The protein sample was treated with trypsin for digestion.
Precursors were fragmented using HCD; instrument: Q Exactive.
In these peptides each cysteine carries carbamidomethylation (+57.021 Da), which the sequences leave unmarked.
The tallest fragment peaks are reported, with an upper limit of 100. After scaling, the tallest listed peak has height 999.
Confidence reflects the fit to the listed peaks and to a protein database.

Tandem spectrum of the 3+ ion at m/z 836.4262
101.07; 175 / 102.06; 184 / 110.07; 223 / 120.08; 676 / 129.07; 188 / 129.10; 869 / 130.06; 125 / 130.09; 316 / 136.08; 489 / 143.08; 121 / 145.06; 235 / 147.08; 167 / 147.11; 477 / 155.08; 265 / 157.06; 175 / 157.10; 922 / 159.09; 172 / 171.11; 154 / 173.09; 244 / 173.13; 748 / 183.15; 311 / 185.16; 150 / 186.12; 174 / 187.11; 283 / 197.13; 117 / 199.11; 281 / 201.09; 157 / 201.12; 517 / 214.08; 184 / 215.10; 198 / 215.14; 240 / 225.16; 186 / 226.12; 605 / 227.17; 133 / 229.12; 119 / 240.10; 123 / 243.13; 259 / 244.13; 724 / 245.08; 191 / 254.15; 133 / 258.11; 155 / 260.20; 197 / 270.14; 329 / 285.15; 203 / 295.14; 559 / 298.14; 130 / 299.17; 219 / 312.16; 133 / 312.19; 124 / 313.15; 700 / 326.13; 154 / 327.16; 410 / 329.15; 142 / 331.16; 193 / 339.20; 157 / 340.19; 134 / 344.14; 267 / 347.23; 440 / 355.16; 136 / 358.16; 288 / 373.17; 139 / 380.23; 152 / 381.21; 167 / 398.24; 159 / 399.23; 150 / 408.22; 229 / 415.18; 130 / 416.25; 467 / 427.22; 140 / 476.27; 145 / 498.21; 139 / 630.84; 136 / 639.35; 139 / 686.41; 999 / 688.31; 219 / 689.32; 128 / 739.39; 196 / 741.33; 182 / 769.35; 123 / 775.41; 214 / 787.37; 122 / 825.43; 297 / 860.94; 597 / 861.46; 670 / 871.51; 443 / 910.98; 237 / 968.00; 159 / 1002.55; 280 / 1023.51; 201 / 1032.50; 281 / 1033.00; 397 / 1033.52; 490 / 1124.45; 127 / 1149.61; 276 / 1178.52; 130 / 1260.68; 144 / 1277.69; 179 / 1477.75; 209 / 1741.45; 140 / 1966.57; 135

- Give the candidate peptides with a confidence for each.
  VGSSIEDVATAAEQFMGKPIESLK
Posterior probability: 0.99

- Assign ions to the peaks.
  y1 (147.11), y2 (260.20), y3 (347.23), y4 (476.27), y6 (686.41), y8 (871.51), y9 (1002.55), y11 (1277.69), y11++ (639.35), y13 (1477.75), y13++ (739.39), y15++ (825.43), y16++ (860.94), y18++ (968.00), y19++ (1032.50), b2 (157.10), b3 (244.13), b4 (331.16), b7 (688.31), b8 (787.37), y1-NH3 (130.09), y11-NH3 (1260.68), y11-NH3++ (630.84), y19-H2O++ (1023.51), b3-H2O (226.12), b4-H2O (313.15), a2 (129.10), internal AA (143.08), internal GS (145.06), internal AT-H2O (155.08), internal VA (171.11), internal AT (173.09), internal SI-CO (173.13), internal GK (186.12), internal DV-CO (187.11), internal AE (201.09), internal SI (201.12), internal DV (215.10), internal IE-CO (215.14), internal EQ-H2O (240.10), internal IE (243.13), internal ED (245.08), internal EQ (258.11), internal EDV-H2O (326.13), internal AEQ (329.15), internal PIE (340.19), internal EDV (344.14), internal IED (358.16), internal TAAE (373.17), internal EDVA (415.18), Q immonium (101.07), E immonium (102.06), F immonium (120.08), y19++ iso1 (1033.00)

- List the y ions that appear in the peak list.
  y1, y2, y3, y4, y6, y8, y9, y11, y13, y15, y16, y18 and y19.

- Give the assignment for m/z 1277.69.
  m/z 1277.69 is due to y11, that is, the last 11 residues (QFMGKPIESLK), charge 1+.